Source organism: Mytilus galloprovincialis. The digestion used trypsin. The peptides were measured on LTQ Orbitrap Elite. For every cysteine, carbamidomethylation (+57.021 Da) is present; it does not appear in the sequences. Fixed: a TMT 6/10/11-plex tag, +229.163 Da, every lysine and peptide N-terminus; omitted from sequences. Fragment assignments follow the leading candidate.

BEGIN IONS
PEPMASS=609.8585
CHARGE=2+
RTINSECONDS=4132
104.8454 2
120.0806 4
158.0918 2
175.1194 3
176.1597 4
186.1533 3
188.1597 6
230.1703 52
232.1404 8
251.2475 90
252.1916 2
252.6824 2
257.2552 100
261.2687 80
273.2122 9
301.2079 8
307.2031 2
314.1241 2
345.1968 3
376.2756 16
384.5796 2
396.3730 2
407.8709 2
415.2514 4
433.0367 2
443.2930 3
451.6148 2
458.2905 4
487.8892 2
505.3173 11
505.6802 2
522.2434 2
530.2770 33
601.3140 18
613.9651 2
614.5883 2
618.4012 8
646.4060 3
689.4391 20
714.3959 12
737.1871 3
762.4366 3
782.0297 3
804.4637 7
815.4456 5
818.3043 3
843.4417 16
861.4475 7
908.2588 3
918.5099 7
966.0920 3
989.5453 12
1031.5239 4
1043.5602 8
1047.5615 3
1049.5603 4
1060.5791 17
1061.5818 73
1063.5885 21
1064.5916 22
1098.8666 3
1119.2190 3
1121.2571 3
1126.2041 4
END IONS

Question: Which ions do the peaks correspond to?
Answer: y1 376.2756, y2 505.3173, y3 618.4012, y4 689.4391, y5 804.4637, y6 918.5099, b1 301.2079, b2 415.2514, b3 530.2770, b4 601.3140, b5 714.3959, b6 843.4417, a1 273.2122, a6 815.4456, whole tag 230.1703

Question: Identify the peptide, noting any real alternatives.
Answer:
  ANDALEK (confidence 99%)

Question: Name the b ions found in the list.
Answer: b1, b2, b3, b4, b5 and b6.

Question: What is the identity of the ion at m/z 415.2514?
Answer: The ion b2 accounts for m/z 415.2514: the first 2 residues (AN), charge 1+.

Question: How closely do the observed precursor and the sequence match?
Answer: The computed m/z is 609.8583; the error is therefore +0.2 ppm.